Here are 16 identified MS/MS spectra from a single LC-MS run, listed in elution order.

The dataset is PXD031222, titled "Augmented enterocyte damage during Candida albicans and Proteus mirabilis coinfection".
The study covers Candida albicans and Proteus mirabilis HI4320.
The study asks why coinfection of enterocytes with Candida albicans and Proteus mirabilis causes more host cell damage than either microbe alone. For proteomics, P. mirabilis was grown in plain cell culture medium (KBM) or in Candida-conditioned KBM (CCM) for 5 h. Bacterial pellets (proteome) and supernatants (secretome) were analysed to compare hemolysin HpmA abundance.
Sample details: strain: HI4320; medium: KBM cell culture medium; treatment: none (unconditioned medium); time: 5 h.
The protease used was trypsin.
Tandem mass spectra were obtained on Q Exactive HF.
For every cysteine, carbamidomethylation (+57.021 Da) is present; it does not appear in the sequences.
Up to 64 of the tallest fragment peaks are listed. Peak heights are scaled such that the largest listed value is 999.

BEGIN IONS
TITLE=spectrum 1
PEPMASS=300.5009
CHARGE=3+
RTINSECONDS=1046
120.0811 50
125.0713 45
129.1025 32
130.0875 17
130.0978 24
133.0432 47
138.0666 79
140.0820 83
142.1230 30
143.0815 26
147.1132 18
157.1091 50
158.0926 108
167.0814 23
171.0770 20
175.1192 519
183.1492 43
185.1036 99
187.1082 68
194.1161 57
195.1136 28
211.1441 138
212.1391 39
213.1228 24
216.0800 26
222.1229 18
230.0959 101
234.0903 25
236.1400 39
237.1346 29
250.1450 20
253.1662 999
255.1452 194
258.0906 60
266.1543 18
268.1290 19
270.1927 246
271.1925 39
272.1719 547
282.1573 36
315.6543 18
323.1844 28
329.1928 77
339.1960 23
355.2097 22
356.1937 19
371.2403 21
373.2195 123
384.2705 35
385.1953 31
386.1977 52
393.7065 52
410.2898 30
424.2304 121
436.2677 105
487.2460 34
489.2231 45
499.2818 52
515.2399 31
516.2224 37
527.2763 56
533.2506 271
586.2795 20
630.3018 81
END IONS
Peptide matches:
1) LRPCTPR	0.99
Peak identities: 133.04 immonium C(cam), 157.11 y1-H2O, 158.09 y1-NH3, 175.12 y1, 230.10 PC-CO internal, 253.17 b2-NH3, 255.15 y2-NH3, 258.09 PC internal, 270.19 b2, 272.17 y2, 315.65 y5++, 355.21 y3-H2O, 356.19 y3-NH3, 373.22 y3, 385.20 y6-NH3++, 393.71 y6++, 499.28 a4, 515.24 y4-H2O, 516.22 y4-NH3, 527.28 b4, 533.25 y4, 630.30 y5

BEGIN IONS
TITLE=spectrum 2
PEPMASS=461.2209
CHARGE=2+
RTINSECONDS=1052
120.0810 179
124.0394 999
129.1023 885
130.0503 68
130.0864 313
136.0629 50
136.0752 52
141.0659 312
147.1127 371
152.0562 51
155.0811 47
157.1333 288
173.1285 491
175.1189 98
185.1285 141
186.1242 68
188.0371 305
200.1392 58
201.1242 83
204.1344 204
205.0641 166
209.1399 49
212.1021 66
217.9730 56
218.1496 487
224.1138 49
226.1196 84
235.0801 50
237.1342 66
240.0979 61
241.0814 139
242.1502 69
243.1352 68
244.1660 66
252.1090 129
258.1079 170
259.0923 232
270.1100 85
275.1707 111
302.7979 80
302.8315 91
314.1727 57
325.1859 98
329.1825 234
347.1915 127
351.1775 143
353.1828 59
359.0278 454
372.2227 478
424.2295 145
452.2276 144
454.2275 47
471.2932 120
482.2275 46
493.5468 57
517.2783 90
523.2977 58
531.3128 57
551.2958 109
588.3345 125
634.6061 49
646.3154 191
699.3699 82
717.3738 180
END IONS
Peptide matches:
1) GM[Oxidation]EGAIEAK	0.99
Peak identities: 129.10 y1-H2O, 130.09 y1-NH3, 141.07 b2-CH4SO, 147.11 y1, 200.14 y2-H2O, 201.12 y2-NH3, 205.06 b2, 218.15 y2, 240.10 EGA-H2O internal, 242.15 GAI internal, 258.11 EGA internal, 270.11 b3-CH4SO, 314.17 AIE internal, 329.18 y3-H2O, 347.19 y3, 531.31 y5, 588.33 y6, 699.37 y7-H2O, 717.37 y7
Looks chimeric with: SLNHVPAGK, charge 2, m/z 461.76; its peaks: 204.13 y2, 275.17 y3, 372.22 y4, 452.23 b4, 471.29 y5, 551.30 b5

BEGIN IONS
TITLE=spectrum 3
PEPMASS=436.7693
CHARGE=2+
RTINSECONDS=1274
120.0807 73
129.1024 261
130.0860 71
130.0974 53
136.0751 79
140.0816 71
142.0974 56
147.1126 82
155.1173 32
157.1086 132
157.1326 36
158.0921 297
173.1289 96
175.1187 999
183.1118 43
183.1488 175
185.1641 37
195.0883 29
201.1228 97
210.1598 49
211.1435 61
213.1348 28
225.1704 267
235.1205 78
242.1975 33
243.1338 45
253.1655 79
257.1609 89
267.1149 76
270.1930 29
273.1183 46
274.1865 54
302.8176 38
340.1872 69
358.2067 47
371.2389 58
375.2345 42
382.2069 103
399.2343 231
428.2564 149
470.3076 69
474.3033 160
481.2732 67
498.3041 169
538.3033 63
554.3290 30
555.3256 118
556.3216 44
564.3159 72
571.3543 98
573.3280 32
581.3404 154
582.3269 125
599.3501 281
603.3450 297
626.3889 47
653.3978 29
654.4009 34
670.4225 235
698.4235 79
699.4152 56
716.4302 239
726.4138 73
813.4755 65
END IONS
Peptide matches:
1) RIEVTVR	0.99
Peak identities: 157.11 y1-H2O, 158.09 y1-NH3, 173.13 VT-CO internal, 175.12 y1, 183.11 VT-H2O internal, 201.12 VT internal, 242.20 a2, 243.13 IE internal, 253.17 b2-NH3, 257.16 y2-NH3, 270.19 b2, 274.19 y2, 358.21 y3-NH3, 371.24 a3, 375.23 y3, 382.21 b3-NH3, 399.23 b3, 428.26 p-NH3++, 470.31 a4, 474.30 y4, 481.27 b4-NH3, 498.30 b4, 571.35 a5, 581.34 b5-H2O, 582.33 b5-NH3, 599.35 b5, 603.35 y5, 670.42 a6, 698.42 b6, 716.43 y6

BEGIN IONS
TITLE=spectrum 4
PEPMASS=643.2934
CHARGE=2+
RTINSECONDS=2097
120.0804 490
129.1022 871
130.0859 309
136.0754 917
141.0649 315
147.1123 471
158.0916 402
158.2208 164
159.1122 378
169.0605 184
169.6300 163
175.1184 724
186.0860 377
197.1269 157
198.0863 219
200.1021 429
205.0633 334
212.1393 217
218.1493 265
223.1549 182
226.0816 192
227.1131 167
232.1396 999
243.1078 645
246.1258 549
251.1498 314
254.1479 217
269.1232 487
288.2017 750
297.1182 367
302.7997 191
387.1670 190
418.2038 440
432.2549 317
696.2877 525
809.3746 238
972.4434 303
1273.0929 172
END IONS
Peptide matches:
1) ANGAYIYDADGR	0.99
Peak identities: 136.08 immonium Y, 158.09 a2, 169.06 b2-NH3, 175.12 y1, 186.09 b2, 226.08 b3-NH3, 232.14 y2, 243.11 b3, 297.12 b4-NH3, 418.20 y4, 696.29 y6, 809.37 y7, 972.44 y8

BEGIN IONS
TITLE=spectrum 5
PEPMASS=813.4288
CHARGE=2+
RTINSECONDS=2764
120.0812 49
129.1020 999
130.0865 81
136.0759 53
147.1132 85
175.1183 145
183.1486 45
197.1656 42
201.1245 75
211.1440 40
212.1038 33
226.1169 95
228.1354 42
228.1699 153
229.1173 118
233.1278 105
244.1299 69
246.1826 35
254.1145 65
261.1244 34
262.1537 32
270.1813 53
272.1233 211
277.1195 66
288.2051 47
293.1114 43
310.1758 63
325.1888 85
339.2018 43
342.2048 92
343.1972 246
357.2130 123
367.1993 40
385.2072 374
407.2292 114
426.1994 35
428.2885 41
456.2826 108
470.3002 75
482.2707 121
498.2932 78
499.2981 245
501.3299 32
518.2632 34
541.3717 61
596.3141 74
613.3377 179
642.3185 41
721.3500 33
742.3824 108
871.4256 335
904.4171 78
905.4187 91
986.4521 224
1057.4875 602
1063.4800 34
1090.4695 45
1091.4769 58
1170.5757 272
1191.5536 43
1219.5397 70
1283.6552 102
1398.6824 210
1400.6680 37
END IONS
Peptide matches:
1) VKDLIADEENPNLR	0.99
Peak identities: 175.12 y1, 201.12 DL-CO internal, 211.14 b2-NH3, 212.10 NP internal, 228.14 NL internal, 228.17 b2, 229.12 DL internal, 244.13 KD internal, 288.21 y2, 325.19 b3-H2O, 343.20 b3, 357.21 KDL internal, 428.29 a4, 456.28 b4, 482.27 y4-NH3, 499.30 y4, 596.31 y5-NH3, 613.34 y5, 742.38 y6, 871.43 y7, 986.45 y8, 1057.49 y9, 1170.58 y10, 1283.66 y11, 1398.68 y12

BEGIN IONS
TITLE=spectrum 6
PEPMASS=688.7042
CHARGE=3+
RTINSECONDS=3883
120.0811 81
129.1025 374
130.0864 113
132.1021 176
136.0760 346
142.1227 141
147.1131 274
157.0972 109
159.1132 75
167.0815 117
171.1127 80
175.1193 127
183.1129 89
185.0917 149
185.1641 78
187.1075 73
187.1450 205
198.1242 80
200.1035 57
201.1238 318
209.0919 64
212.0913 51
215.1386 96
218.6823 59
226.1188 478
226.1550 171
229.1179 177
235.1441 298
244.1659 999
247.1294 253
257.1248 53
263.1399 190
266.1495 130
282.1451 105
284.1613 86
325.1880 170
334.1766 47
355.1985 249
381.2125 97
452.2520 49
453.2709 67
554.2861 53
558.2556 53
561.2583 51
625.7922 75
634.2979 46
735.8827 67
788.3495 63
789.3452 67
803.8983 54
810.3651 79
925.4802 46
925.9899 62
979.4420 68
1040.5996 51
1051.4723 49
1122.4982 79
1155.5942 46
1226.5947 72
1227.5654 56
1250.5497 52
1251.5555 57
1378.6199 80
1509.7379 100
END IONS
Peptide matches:
1) ITPPSVANEDSTRPIIEPK	0.90
Peak identities: 129.10 y1-H2O, 130.09 y1-NH3, 147.11 y1, 187.11 y3++, 187.15 a2, 215.14 b2, 226.16 y2-H2O, 244.17 y2, 266.15 PSV-H2O internal, 282.15 PPS internal, 284.16 PSV internal, 355.20 y3-H2O, 381.21 PPSV internal, 452.25 PPSVA internal, 453.27 PIIE internal, 925.48 y17++, 925.99 y17++ isotope, 1040.60 y9

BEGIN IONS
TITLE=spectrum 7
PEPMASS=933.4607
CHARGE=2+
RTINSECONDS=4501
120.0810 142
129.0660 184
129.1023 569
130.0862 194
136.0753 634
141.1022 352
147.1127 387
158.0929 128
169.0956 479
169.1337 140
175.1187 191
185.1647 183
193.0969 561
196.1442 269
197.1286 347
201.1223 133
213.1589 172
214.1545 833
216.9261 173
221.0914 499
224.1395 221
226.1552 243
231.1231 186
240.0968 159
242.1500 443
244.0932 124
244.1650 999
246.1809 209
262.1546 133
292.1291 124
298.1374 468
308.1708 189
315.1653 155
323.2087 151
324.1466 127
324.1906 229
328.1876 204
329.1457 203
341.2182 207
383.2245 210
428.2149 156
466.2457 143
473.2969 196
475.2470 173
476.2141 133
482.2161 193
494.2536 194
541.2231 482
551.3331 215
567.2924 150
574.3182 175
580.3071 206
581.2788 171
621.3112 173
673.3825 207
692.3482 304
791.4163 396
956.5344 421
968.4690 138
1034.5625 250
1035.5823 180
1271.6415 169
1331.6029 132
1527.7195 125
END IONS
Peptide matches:
1) GYAPAEQDPISWHAVPK	0.90
Peak identities: 129.10 y1-H2O, 130.09 y1-NH3, 136.08 immonium Y, 147.11 y1, 193.10 a2, 221.09 b2, 226.16 y2-H2O, 244.17 y2, 292.13 b3, 298.14 PAE internal, 308.17 HAV internal, 329.15 AEQ internal, 482.22 SWHA internal, 494.25 WHAV internal, 541.22 PAEQD internal, 551.33 y5, 621.31 PISWH internal, 692.35 PISWHA internal

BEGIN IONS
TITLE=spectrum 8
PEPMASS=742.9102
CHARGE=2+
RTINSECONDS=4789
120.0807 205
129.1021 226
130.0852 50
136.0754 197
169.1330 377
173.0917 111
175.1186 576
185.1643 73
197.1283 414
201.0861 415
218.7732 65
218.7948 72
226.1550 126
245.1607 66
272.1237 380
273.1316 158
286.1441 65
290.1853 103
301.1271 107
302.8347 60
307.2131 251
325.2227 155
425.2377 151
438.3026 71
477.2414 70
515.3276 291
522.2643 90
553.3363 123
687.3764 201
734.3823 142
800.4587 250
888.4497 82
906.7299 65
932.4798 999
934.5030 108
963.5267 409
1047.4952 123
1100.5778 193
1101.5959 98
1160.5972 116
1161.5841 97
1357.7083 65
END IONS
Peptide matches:
1) KPVIDPTPFSLDR	0.99
Peak identities: 120.08 immonium F, 175.12 y1, 226.16 b2, 307.21 b3-H2O, 325.22 b3, 425.24 PVID internal, 438.30 b4, 553.34 b5, 734.38 y6, 932.48 y8, 1047.50 y9, 1160.60 y10
Looks chimeric with: AEAIHYIGDLVQR, charge 2, m/z 742.90; its peaks: 201.09 b2, 272.12 b3, 515.33 y4, 522.26 b5, 687.38 y6, 800.46 y7, 963.53 y8, 1100.58 y9

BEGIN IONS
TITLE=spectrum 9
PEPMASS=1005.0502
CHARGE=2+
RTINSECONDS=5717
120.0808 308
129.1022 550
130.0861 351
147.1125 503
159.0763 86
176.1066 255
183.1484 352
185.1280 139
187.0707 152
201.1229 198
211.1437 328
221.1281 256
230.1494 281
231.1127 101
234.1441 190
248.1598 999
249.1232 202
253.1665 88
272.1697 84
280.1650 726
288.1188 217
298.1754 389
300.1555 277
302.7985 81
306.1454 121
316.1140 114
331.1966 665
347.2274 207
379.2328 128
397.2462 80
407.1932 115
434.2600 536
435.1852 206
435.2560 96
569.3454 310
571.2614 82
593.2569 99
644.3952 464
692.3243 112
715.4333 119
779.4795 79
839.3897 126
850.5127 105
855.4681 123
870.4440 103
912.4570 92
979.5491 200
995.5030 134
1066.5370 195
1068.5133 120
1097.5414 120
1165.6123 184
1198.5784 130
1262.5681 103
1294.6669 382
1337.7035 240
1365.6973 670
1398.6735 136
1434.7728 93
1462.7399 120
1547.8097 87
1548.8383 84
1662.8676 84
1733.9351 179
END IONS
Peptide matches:
1) LADIRPLAEGEEAPLSVTK	0.99
Peak identities: 129.10 y1-H2O, 130.09 y1-NH3, 147.11 y1, 159.08 AD-CO internal, 183.15 PL-CO internal, 185.13 b2, 187.07 AD internal, 201.12 LS internal, 211.14 PL internal, 230.15 y2-H2O, 248.16 y2, 280.17 PLS-H2O internal, 298.18 PLS internal, 300.16 b3, 316.11 EGE internal, 347.23 y3, 397.25 PLSV internal, 434.26 y4, 569.35 b5, 644.40 y6, 715.43 y7, 779.48 b7, 850.51 b8, 855.47 y16++, 979.55 b9, 1165.61 b11, 1294.67 b12, 1337.70 a13, 1365.70 b13, 1462.74 b14, 1662.87 b16
Looks chimeric with: FTGEISLTGQHFVM[Oxidation]DPSK, charge 2, m/z 1005.48; its peaks: 234.14 y2, 249.12 b2, 306.15 b3, 331.20 y3, 435.19 b4, 593.26 y5, 692.32 y6, 839.39 y7

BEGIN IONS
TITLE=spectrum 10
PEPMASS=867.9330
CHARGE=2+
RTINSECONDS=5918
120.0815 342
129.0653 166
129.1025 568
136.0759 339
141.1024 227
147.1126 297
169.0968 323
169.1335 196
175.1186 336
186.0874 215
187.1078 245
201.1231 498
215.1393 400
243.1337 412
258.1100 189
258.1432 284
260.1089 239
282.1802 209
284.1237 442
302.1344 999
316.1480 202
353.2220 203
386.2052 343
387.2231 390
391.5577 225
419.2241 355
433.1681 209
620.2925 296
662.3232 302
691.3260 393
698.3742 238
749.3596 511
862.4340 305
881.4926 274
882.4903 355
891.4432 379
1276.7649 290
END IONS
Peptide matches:
1) VSDIMQGISIASEEQK	0.90
Peak identities: 129.10 y1-H2O, 147.11 y1, 169.10 b2-H2O, 187.11 b2, 258.14 y2-NH3, 284.12 b3-H2O, 302.13 b3, 316.15 SDI internal, 386.21 y3-H2O, 620.29 y5, 691.33 y6, 891.44 y8

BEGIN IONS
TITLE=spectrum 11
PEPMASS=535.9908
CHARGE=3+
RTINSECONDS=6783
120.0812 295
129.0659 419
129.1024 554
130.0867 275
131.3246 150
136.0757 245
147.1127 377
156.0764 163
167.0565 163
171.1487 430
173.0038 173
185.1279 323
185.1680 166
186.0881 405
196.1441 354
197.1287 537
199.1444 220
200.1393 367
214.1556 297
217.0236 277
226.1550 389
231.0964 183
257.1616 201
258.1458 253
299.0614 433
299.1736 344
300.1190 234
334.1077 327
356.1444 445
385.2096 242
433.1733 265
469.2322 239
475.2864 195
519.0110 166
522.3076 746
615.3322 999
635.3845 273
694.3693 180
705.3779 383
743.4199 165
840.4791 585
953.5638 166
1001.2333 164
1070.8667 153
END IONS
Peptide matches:
1) QILANILPKPEELK	0.90
Peak identities: 129.10 y1-H2O, 130.09 y1-NH3, 147.11 y1, 214.16 a2, 356.14 PEE internal, 615.33 y5, 635.38 b6-H2O, 694.37 PKPEEL internal, 743.42 y6, 840.48 y7, 953.56 y8

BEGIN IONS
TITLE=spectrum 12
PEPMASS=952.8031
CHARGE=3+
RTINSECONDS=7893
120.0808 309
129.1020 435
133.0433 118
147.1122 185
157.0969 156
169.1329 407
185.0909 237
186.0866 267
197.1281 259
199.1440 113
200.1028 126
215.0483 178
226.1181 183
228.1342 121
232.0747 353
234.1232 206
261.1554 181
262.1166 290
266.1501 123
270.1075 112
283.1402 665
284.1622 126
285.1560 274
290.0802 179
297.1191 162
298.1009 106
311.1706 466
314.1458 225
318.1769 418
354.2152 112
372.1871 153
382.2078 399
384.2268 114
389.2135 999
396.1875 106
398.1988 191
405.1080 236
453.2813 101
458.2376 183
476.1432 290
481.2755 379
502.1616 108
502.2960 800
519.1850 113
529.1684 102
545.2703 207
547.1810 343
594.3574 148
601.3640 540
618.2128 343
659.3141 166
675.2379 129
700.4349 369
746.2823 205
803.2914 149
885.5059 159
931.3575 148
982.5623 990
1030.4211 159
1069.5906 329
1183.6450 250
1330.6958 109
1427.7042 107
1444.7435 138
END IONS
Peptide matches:
1) ACEDAAQGQVVSPVNFNSPGQVVIAGNK	0.99
Peak identities: 120.08 immonium F, 129.10 y1-H2O, 133.04 immonium C(cam), 147.11 y1, 157.10 SP-CO internal, 169.13 PV-CO internal, 185.09 SP internal, 186.09 QG internal, 197.13 PV internal, 199.14 VV internal, 200.10 AQ internal, 228.13 QV internal, 232.07 b2, 234.12 NF-CO internal, 261.16 y2, 262.12 NF internal, 283.14 PGQ internal, 285.16 GQV internal, 290.08 CE internal, 311.17 PVN internal, 314.15 QGQ internal, 318.18 y3, 372.19 y4-NH3, 382.21 PGQV internal, 389.21 y4, 398.20 SPVN internal, 405.11 CED internal, 458.24 PVNF internal, 476.14 b4, 481.28 PGQVV internal, 502.30 y5, 519.19 a5, 529.17 b5-H2O, 547.18 b5, 594.36 PGQVVI internal, 601.36 y6, 618.21 b6, 659.31 PVNFNS internal, 700.43 y7, 746.28 b7, 803.29 b8, 885.51 y9, 931.36 b9, 982.56 y10, 1030.42 b10, 1069.59 y11, 1183.65 y12, 1330.70 y13, 1427.70 y14-NH3, 1444.74 y14

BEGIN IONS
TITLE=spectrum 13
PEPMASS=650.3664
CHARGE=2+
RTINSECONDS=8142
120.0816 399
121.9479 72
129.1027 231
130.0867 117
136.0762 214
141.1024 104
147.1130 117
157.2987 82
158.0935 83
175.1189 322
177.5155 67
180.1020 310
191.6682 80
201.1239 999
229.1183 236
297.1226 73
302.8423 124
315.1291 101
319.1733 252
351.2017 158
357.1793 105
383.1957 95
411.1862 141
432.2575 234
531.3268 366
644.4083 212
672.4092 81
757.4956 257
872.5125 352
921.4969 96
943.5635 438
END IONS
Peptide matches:
1) DIQADLIVIGSR	0.99
Peak identities: 158.09 y1-NH3, 175.12 y1, 201.12 a2, 229.12 b2, 315.13 QAD internal, 319.17 y3, 357.18 b3, 411.19 b4-NH3, 432.26 y4, 531.33 y5, 644.41 y6, 757.50 y7, 872.51 y8, 943.56 y9

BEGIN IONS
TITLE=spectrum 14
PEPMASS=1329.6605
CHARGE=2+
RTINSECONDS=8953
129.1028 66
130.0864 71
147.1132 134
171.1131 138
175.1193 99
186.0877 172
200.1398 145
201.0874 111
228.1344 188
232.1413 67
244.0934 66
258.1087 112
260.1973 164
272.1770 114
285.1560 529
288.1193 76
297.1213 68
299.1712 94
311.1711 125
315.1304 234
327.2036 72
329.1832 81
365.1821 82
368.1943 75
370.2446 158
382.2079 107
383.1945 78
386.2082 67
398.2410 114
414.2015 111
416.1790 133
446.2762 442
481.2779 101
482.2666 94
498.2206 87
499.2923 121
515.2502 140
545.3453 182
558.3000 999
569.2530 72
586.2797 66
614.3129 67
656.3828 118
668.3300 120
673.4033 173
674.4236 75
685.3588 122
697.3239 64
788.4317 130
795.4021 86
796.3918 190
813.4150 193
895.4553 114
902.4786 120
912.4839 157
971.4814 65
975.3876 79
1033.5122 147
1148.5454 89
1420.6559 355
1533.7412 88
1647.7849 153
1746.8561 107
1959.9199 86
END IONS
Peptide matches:
1) VANLTGEQVVNIGSQDMNDQVWLK	0.99
Peak identities: 129.10 y1-H2O, 130.09 y1-NH3, 147.11 y1, 171.11 b2, 186.09 AN internal, 200.14 NL-CO internal, 228.13 NL internal, 244.09 QD internal, 258.11 EQ internal, 260.20 y2, 285.16 b3, 288.12 TGE internal, 297.12 GEQ-H2O internal, 299.17 ANL internal, 311.17 NLT-H2O internal, 315.13 GEQ internal, 327.20 QVV internal, 329.18 NLT internal, 370.24 a4, 398.24 b4, 414.20 GEQV internal, 416.18 TGEQ internal, 446.28 y3, 481.28 b5-H2O, 482.27 b5-NH3, 499.29 b5, 545.35 y4, 656.38 y5-NH3, 668.33 b7-NH3, 673.40 y5, 685.36 b7, 788.43 y6, 795.40 b8-H2O, 796.39 b8-NH3, 813.42 b8, 895.46 b9-NH3, 902.48 y7, 912.48 b9, 1033.51 y8, 1148.55 y9, 1420.66 y12, 1533.74 y13, 1647.78 y14, 1746.86 y15

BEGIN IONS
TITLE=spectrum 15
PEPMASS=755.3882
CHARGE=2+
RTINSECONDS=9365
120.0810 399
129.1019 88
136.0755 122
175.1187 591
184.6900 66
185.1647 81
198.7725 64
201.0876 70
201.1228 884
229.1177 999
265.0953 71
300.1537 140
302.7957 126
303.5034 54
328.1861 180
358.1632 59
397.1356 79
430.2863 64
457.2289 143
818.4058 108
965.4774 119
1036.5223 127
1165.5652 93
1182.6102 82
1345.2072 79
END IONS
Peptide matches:
1) DLVEAFFEEVRR	0.90
Peak identities: 120.08 immonium F, 175.12 y1, 201.09 EA internal, 201.12 a2, 229.12 b2, 300.15 VEA internal, 328.19 b3, 358.16 EEV internal, 430.29 y3, 457.23 b4, 965.48 y7-NH3, 1036.52 y8-NH3, 1165.57 y9-NH3

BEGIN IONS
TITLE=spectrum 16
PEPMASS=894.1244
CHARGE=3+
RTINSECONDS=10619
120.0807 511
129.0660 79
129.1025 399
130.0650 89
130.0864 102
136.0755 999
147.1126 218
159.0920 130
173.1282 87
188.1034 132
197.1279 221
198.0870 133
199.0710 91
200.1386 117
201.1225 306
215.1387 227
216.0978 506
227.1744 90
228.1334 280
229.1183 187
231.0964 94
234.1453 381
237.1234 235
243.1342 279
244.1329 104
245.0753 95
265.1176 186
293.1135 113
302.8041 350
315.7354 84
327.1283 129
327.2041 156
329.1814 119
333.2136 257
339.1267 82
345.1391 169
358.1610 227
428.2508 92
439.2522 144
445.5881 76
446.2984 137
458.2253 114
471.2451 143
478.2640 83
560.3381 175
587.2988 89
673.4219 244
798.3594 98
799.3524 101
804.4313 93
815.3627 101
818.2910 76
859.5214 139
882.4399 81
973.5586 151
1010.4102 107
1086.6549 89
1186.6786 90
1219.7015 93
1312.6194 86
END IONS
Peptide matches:
1) NTELEDLITYEGTDLNSVLNLVSK	0.99
Peak identities: 129.10 y1-H2O, 130.09 y1-NH3, 136.08 immonium Y, 147.11 y1, 188.10 a2, 198.09 b2-H2O, 199.07 b2-NH3, 200.14 LN-CO internal, 201.12 DL-CO internal, 215.14 y4-NH3++, 216.10 b2, 227.17 LI internal, 228.13 LN internal, 229.12 DL internal, 231.10 TE internal, 234.15 y2, 237.12 TY-CO internal, 243.13 EL internal, 245.08 ED internal, 265.12 TY internal, 293.11 YE internal, 327.13 b3-H2O, 327.20 VLN internal, 333.21 y3, 345.14 b3, 358.16 LED internal, 446.30 y4, 458.23 b4, 471.25 LEDL internal, 560.34 y5, 673.42 y6, 798.36 b7-NH3, 815.36 b7, 859.52 y8, 973.56 y9, 1086.65 y10